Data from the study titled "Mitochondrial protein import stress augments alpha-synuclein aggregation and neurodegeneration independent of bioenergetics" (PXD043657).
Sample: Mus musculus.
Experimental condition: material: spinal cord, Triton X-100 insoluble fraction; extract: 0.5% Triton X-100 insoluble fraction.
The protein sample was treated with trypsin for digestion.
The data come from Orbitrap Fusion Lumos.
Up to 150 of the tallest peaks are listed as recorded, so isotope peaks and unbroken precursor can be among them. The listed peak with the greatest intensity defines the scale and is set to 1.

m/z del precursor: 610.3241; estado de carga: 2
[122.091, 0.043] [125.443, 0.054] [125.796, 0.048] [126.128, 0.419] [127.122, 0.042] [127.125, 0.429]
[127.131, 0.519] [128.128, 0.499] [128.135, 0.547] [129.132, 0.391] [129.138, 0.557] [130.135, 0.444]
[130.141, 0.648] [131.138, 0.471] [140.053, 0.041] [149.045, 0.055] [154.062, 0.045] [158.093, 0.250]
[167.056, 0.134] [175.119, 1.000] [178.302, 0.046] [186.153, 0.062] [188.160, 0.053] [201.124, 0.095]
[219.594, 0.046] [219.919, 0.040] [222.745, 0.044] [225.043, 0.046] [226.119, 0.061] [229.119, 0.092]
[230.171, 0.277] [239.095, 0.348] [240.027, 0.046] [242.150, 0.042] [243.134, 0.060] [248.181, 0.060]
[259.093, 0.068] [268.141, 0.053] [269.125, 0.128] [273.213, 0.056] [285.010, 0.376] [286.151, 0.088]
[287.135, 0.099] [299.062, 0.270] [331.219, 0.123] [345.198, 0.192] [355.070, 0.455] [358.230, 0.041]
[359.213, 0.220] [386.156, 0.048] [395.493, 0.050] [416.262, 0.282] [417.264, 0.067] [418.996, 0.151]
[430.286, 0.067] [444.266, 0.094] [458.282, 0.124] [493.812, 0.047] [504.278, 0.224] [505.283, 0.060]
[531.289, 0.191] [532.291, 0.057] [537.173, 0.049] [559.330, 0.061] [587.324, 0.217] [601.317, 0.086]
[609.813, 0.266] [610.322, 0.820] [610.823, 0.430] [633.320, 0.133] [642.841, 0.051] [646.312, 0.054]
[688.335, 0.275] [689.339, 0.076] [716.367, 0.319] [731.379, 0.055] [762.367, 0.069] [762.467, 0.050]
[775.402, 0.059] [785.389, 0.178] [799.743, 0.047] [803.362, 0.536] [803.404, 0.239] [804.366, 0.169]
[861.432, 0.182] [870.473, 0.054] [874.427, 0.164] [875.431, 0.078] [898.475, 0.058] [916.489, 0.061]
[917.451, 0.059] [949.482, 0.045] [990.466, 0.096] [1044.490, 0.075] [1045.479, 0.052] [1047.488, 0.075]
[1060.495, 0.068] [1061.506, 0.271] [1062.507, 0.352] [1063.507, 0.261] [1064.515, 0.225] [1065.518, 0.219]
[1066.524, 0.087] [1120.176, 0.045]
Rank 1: (tmt)-EVEESLER - 0.99
Modified residues: a TMT 6/10/11-plex tag on the N-terminus; Elemental formula: C48[13C]4H87N12[15N]O20; Theoretical neutral mass: 1218.6295 Da; Precursor mass error: +3.4 ppm; Intensity explained: 56%; Bond coverage: 7 of 7; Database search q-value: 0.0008; Protein match: E3 ubiquitin-protein transferase MAEA (Maea, Q4VC33)
Peaks accounted for: 175.119 is y_1; 610.322 is precursor(2+); 130.141 is tag reporter; 129.138 is tag reporter; 128.135 is tag reporter; 127.131 is tag reporter; 128.128 is tag reporter; 131.138 is tag reporter; 130.135 is tag reporter; 610.823 is precursor(2+) iso1; 127.125 is tag reporter; 126.128 is tag reporter; 129.132 is tag reporter; 716.367 is b_4; 230.171 is whole tag; 158.093 is y_1-17; 803.404 is b_5; 504.278 is y_4; 359.213 is b_1; 587.324 is b_3; 861.432 is y_7; 785.389 is b_5-18; 633.320 is y_5; 458.282 is b_2; 331.219 is a_1; 287.135 is y_2-17; 286.151 is y_2-18; 601.317 is precursor-18(2+); 762.367 is y_6; 430.286 is a_2; 559.330 is a_3; 916.489 is b_6; 505.283 is y_4 iso1; 775.402 is a_5; 898.475 is b_6-18; 127.122 is tag reporter
Further peaks fit a co-eluting peptide: (tmt)-DVEDDLQR/2 at m/z 609.81, with 416.262 is y_3; 444.266 is b_2; 531.289 is y_4; 646.312 is y_5; 688.335 is b_4; 803.362 is b_5; 874.427 is y_7